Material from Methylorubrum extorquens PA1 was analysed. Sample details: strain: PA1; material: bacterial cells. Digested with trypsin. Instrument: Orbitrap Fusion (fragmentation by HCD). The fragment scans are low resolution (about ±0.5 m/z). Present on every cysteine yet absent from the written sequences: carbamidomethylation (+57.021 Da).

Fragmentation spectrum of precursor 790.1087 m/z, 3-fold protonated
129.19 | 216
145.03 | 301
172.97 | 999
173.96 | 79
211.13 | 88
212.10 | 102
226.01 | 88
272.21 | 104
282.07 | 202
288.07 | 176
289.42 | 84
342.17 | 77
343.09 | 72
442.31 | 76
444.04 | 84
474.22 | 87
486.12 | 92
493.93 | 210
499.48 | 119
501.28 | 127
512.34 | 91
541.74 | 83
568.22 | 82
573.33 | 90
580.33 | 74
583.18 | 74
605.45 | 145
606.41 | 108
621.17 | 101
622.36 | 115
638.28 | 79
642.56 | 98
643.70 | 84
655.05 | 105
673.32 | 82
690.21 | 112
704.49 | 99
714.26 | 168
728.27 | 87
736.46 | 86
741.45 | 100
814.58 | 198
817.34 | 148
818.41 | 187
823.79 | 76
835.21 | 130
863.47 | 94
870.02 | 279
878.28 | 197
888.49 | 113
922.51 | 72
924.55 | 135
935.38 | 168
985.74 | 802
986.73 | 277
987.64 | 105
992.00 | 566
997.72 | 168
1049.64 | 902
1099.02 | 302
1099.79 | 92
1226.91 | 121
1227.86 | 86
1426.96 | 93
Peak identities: 172.97 is b1; 985.74 is y9; 992.00 is y19^2; 1099.02 is y21^2; 145.03 is a1 or y2^2; 986.73 is y9 iso1; 878.28 is y16^2; 288.07 is y2; 714.26 is y13^2; 817.34 is y7; 605.45 is y5; 501.28 is b5; 1226.91 is y11; 888.49 is y8; 272.21 is b2; 704.49 is y6; 642.56 is y18^3; 1426.96 is y13; 1227.86 is y11 iso1
Interpretation: [Carbamyl]-EVDGGLQTVSLKLPAIVTTDLR, 90%
Mods: carbamylation on the N-terminus | Elemental formula: C103H178N28O35 | Precursor mass error: +1.4 ppm | Cleavages seen: 14 of 21 | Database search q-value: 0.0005 | Measured neutral mass: 2367.304 Da